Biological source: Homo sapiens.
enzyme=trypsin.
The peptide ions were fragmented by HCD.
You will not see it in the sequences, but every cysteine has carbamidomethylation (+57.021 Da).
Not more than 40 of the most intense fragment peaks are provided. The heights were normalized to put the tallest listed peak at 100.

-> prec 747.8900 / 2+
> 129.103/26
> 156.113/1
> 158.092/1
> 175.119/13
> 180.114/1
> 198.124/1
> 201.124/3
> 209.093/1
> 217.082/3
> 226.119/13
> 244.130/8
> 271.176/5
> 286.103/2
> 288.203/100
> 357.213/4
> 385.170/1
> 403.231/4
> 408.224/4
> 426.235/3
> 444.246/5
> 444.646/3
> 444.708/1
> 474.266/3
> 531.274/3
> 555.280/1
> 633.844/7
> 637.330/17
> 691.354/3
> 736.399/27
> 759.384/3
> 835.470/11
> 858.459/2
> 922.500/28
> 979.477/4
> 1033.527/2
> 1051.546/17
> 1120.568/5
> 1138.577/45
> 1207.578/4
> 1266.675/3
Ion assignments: 175.12 y1 +R | 288.20 y2 +I | 403.23 y3 +D | 474.27 y4 +A | 637.33 y5 +Y | 736.40 y6 +V | 835.47 y7 +V | 922.50 y8 +S | 1051.55 y9 +E | 1138.58 y10 +S | 1266.68 y11 +K | 633.84 y11^2+ | 691.35 y12^2+ +N[+0.9840] | 357.21 b3 +IN[+0.9840]K | 444.25 b4 +S | 759.38 b7 +ESV | 858.46 b8 +V | 1207.58 b11 +YAD | 158.09 y1-NH3 | 271.18 y2-NH3 | 1033.53 y9-H2O | 1120.57 y10-H2O | 426.24 b4-H2O | 555.28 b5-H2O | 201.12 a2 | 217.08 internal-SE | 244.13 internal-N[+0.9840]K
Likeliest peptide: IN[+0.9840]KSESVVYADIR
Estimated confidence: 0.90
Also possible: -
PTMs: deamidation on N2
Elemental formula: C65H107N17O23
Calculated monoisotopic mass: 1493.7726 Da
Error: -4.8 ppm
From protein: Myelin protein zero-like protein 1 (MPZL1, O95297)
Residues: 255-267
Protein's organism: Homo sapiens
Measured neutral mass: 1493.765 Da